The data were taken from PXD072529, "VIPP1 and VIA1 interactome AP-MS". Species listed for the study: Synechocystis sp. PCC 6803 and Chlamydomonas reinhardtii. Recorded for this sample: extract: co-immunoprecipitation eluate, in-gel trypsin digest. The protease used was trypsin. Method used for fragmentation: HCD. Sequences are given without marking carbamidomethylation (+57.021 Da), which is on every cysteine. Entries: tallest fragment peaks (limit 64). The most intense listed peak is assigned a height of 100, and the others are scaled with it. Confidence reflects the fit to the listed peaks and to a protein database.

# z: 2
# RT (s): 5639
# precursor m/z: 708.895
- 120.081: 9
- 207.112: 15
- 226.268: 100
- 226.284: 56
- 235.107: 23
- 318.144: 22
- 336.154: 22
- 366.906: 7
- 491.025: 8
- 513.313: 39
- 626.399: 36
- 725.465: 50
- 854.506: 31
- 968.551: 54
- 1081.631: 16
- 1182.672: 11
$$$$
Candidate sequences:
1. SFTLNEVLPAVAR | 0.99
PTMs: none | Chemical formula: C64H105N17O19 | Theoretical neutral mass: 1415.7773 Da | Explained intensity: 66% | Bond coverage: 7 of 12 | Source protein: Uncharacterized protein (CHLRE_03g165950v5, A8IFD3) | Location: 68-80 | Organism: Chlamydomonas reinhardtii | Observed mass: 1415.775 Da
Annotation:
y9	968.55
y7	725.47
y5	513.31
y6	626.40
y8	854.51
b2	235.11
b3	336.15
b3-H2O	318.14
y10	1081.63
a2	207.11
y11	1182.67
immonium F	120.08